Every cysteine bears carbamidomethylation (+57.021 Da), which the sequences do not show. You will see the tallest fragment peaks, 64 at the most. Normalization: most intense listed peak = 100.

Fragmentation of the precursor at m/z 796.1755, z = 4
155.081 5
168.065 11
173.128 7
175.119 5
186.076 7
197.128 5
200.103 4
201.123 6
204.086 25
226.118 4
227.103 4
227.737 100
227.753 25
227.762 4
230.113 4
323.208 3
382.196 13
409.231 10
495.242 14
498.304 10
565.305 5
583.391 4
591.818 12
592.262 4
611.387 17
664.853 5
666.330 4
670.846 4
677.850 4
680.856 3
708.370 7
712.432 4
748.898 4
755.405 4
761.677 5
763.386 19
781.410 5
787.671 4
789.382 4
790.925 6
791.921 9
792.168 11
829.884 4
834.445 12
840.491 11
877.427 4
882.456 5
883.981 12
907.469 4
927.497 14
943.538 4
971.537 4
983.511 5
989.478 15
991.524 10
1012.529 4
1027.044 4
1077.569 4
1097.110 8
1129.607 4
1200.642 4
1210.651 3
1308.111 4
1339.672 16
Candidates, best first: {"RDILITQMGTAQSVSLKPGPVPEPGAEPHR": 0.99}
Intensity explained: 58%
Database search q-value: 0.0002
Order taken from the database: R1-L4, L16-K17, P18-V21, P22-E23, G25-E27, P28-H29
Assignments:
y7 763.386
b5 611.387
y13 1339.672
y9 989.478
y9++ 495.242
y18++ 927.497
y7++ 382.196
y16++ 834.445
y17++ 883.981
b11-H2O++ 591.818
precursor-NH3++++ iso1 792.168
b7 840.491
b4 498.304
y19++ 991.524
y3 409.231
precursor-NH3++++ 791.921
b21++ 1097.110
internal-SL-CO 173.128
b13++ 708.370
y15++ 790.925
internal-SL 201.123
y1 175.119
b10++ 565.305
y23+++ 781.410
internal-PG 155.081
b12++ 664.853
internal-PV 197.128
b6 712.432
internal-AQ 200.103
b8 971.537
b14-H2O++ 748.898
b10 1129.607
y6 666.330
b11 1200.642
internal-TQ 230.113
internal-PGA 226.118
a5 583.391
y21++ 1077.569
y20++ 1027.044
a8 943.538
internal-PE 227.103

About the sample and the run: Protein cleavage by trypsin. MS/MS fragmentation: HCD.